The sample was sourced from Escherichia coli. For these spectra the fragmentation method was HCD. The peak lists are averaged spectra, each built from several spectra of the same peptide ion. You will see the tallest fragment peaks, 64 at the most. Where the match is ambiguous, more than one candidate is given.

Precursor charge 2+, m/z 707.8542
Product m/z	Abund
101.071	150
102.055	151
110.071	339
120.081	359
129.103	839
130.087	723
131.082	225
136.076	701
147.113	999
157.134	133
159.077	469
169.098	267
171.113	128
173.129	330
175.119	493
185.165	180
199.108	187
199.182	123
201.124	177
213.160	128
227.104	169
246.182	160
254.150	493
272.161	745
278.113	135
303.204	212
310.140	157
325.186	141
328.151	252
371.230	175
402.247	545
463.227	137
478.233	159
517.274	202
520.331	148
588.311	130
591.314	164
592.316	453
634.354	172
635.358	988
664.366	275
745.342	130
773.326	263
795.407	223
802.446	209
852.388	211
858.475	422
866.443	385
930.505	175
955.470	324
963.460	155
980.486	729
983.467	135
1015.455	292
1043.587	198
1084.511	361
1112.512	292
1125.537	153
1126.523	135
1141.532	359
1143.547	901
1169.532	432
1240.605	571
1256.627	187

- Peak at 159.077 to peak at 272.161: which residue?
  The step is 113.084; leucine or isoleucine (L/I) has residue mass 113.084 and matches it.

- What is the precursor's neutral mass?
  1413.694 Da; that is (m/z − 1.00728) times 2.

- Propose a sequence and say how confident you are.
  ASIYNAMPLEGVK with a sodium ion in place of a proton (+21.982 Da); the site is not settled (prob. 99%)

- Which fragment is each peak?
  y1 147.113
y2 246.182
y3 303.204
y6 664.366
y7 795.407
y8 866.443
y9 980.486
y10 1143.547
y11 1256.627
b2 159.077
b3 272.161
b10 1112.512
b11 1169.532
y1-H2O 129.103
y1-NH3 130.087
y9-NH3 963.460
y10-H2O 1125.537
y10-NH3 1126.523
b3-H2O 254.150
a2 131.082
a10 1084.511
a11 1141.532
SI-CO internal 173.129
SI internal 201.124
YN internal 278.113
SIYN internal 478.233
Imm-Y 136.076

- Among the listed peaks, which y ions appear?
  y1, y2, y3, y6, y7, y8, y9, y10 and y11.

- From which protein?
  Phosphoserine aminotransferase (serC, P23721), residues 336 to 348.